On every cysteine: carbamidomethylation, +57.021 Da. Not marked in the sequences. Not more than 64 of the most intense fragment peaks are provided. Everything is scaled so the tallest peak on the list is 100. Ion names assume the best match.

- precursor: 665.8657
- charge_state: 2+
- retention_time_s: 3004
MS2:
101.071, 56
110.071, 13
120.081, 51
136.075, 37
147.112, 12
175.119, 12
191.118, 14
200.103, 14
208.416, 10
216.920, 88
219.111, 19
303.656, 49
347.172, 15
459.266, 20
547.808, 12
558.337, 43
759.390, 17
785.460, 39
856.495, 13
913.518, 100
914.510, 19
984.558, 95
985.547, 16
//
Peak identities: {"101.071": "imm(Q)", "120.081": "imm(F)", "175.119": "y1", "191.118": "a2", "200.103": "int(AQ)", "219.111": "b2", "347.172": "b3", "459.266": "y4", "558.337": "y5", "785.460": "y7", "856.495": "y8", "913.518": "y9", "984.558": "y10", "985.547": "b10"}
Peptide matches:
  FAQAGANIVLNGR (prob. 0.99)
Precursor error: +1.1 ppm
From protein: 3-oxoacyl-[acyl-carrier-protein] reductase (fabG, A0AAX1K2C8)
Protein's organism: Streptococcus mutans
Precursor neutral mass: 1329.717 Da
Residues whose order the peaks leave open: F1-A2, N7-I8, N11-G12

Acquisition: Sample source (organism): Streptococcus mutans serotype C. The sample: material: cytoplasmic membrane; medium: Terleckyj defined medium; genotype: wild type. Proteolysis was carried out with trypsin. The instrument used was Q Exactive HF.